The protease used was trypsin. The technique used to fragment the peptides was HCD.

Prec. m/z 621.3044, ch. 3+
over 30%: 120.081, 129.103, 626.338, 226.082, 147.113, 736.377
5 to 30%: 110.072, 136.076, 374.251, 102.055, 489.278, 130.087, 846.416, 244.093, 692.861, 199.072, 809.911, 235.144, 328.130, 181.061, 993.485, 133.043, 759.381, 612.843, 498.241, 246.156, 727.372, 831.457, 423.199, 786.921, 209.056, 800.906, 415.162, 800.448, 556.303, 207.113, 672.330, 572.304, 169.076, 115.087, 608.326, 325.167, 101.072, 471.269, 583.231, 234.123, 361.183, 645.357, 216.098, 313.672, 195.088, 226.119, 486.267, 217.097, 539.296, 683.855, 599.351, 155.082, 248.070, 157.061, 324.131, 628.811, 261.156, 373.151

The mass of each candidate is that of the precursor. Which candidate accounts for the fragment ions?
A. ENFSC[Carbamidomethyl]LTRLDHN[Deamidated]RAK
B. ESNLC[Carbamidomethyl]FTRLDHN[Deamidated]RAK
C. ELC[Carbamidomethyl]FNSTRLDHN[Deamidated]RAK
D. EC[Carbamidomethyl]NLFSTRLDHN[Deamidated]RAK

It is A, ENFSC[Carbamidomethyl]LTRLDHN[Deamidated]RAK. A count of matched b and y ions gives 11 for A, 6 for B, 6 for C and 7 for D.

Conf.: secure, 99%
Interpreted peaks: 102.055: a1, 110.072: H immonium, 120.081: F immonium, 129.103: y1-18, 130.087: y1-17, 133.043: C(cam) immonium, 147.113: y1, 216.098: a2, 226.082: b2-18, 244.093: b2, 248.070: int SC[Carbamidomethyl], 313.672: y5(2+), 373.151: b3-18, 374.251: y3, 471.269: y4-18, 486.267: int TRLD, 489.278: y4, 556.303: y9(2+), 612.843: y10(2+), 626.338: y5, 683.855: y11-18(2+), 692.861: y11(2+), 727.372: y12-18(2+), 736.377: y12(2+), 800.906: y13-18(2+), 809.911: y13(2+)